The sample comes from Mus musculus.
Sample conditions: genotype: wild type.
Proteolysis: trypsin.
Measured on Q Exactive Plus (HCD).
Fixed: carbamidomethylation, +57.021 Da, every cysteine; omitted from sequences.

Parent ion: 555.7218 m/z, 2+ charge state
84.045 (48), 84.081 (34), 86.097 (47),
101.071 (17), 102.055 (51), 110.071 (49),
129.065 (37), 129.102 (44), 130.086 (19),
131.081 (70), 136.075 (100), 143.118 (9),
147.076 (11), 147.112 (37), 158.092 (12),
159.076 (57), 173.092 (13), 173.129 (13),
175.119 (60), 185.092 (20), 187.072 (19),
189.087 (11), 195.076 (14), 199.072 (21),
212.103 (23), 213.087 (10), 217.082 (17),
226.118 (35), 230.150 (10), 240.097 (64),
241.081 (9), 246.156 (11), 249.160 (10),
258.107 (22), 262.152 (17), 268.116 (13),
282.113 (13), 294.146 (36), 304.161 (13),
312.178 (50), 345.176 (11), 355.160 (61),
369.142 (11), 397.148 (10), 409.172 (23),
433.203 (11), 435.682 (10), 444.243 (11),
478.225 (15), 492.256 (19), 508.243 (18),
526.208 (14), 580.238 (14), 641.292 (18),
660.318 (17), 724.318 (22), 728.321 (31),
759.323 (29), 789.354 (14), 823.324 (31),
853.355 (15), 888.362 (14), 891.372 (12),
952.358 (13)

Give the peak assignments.
- 84.045: imm(E-H2O)
- 102.055: imm(E)
- 131.081: a2
- 158.092: y1-NH3
- 159.076: b2
- 175.119: y1
- 304.161: y2
- 433.203: y3
- 580.238: y4
- 759.323: y7-CH4SO
- 823.324: y7
- 888.362: y8-CH4SO
- 952.358: y8

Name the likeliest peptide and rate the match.
SAEGGEM(ox)EER
ID confidence: 99%
Probable co-eluting peptide: EQESEVDM(ox)K (2+), giving y1 147.112, b2 258.107, y2 294.146, y3 409.172, y4 508.243, y6 724.318, y7 853.355